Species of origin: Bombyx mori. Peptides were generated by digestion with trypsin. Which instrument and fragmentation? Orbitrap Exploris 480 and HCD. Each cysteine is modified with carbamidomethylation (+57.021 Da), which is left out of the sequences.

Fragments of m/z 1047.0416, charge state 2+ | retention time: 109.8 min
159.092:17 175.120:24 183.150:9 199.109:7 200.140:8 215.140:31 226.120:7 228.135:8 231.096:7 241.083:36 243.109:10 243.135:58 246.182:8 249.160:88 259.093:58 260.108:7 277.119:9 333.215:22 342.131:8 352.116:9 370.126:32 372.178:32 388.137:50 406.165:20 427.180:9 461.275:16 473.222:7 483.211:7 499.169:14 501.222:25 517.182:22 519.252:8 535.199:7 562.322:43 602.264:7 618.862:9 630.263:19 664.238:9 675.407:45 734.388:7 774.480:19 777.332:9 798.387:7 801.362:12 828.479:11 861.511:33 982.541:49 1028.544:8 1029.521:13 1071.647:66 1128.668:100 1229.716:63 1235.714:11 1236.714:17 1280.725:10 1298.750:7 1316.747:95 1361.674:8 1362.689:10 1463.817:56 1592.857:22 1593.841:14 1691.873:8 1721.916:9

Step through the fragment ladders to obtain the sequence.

The precursor has m/z 1047.0416 and charge 2+, which gives a neutral mass of 2092.069 Da.

y ladder (C-terminus first), start = water + proton (19.018):
y2 246.182: +227.164 = a gap (could be K + V, in either order)
y3 333.215: +87.033 = S
y4 461.275: +128.060 = Q
y5 562.322: +101.047 = T
y6 675.407: +113.085 = L/I
y7 774.480: +99.073 = V
y8 861.511: +87.031 = S
y10 1071.647: +210.136 = a gap (could be L/I + P, in either order)
y11 1128.668: +57.021 = G
y12 1229.716: +101.048 = T
y13 1316.747: +87.031 = S
y14 1463.817: +147.070 = F
y15 1592.857: +129.040 = E
y16 1721.916: +129.059 = E
The gap from the last y ion to the whole peptide (MH+) is 371.16, which corresponds to a gap, left open

The b-ion series, read from the N-terminus, with a start of 1.007 (one proton):
b2 243.135: +242.128 = a gap (could be E + L/I, or K + N, in either order)
b3 372.178: +129.043 = E
b4 501.222: +129.044 = E
b5 630.263: +129.041 = E
b6 777.332: +147.069 = F

What the steps support is <gap 242.128>EEEFSTG<gap 210.136>SVLTQS<gap 227.164>; they leave the rest open. L stands for leucine or isoleucine, which have the same mass.

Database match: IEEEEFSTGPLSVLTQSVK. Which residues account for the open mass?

IE accounts for the 242.128 gap (calc. 242.127).
PL accounts for the 210.136 gap (calc. 210.137).
VK accounts for the 227.164 gap (calc. 227.163).
Total: 2092.058 Da calculated, 2092.069 Da from the precursor.

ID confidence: confident, 99%
Marked peaks: y2 (246.182), y3 (333.215), y4 (461.275), y5 (562.322), y6 (675.407), y7 (774.480), y8 (861.511), y10 (1071.647), y11 (1128.668), y12 (1229.716), y13 (1316.747), y14 (1463.817), y15 (1592.857), y16 (1721.916), b2 (243.135), b3 (372.178), b4 (501.222), b5 (630.263), b6 (777.332), b4-18 (483.211), a2 (215.140), int EE-18 (241.083), int EE (259.093), int EF (277.119), int EEE-18 (370.126), int EEE (388.137), int EEF (406.165), int EEEE (517.182)